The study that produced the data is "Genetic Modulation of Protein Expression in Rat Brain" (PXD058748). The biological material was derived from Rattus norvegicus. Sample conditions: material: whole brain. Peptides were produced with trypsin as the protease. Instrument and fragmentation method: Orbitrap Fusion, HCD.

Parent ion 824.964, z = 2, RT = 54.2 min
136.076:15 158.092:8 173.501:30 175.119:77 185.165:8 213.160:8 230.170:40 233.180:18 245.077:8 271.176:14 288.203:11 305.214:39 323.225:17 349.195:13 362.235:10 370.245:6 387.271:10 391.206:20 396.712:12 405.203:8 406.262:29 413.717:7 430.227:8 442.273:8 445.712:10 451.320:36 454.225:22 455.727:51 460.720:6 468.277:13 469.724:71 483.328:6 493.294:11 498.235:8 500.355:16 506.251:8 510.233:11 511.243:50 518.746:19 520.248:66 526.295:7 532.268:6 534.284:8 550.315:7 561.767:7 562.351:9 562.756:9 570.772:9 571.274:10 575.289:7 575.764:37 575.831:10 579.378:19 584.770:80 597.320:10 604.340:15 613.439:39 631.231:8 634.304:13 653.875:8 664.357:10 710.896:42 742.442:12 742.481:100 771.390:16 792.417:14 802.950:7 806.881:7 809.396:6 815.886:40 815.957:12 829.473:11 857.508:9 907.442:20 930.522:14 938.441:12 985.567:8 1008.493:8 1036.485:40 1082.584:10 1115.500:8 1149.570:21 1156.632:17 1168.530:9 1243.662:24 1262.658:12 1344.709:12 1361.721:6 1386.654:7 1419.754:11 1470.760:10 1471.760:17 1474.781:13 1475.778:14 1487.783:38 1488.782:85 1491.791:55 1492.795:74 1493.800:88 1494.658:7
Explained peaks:
  175.12 y1 +R
  288.20 y2 +I
  387.27 y3 +V
  500.36 y4 +L
  613.44 y5 +I
  742.48 y6 +E
  857.51 y7 +D
  985.57 y8 +Q
  1156.63 y10 +GN
  1243.66 y11 +S
  406.26 b1 +[TMTpro]-T
  493.29 b2 +S
  550.32 b3 +G
  664.36 b4 +N
  792.42 b5 +Q
  907.44 b6 +D
  1036.49 b7 +E
  1149.57 b8 +I
  1262.66 b9 +L
  1361.72 b10 +V
  158.09 y1-NH3
  271.18 y2-NH3
  370.25 y3-NH3
  483.33 y4-NH3
  1082.58 y9-NH3
  1008.49 a7
  815.96 parent-H2O^2
  305.21 tag ion
Top hit: [TMTpro]-TSGNQDEILVIR (prob. 0.99)
Monoisotopic mass: 1647.9116 Da; Matched intensity: 28%; Bond coverage: 11 of 11; From protein: Dynamin-1 (Dnm1, P21575); Taxon: Rattus norvegicus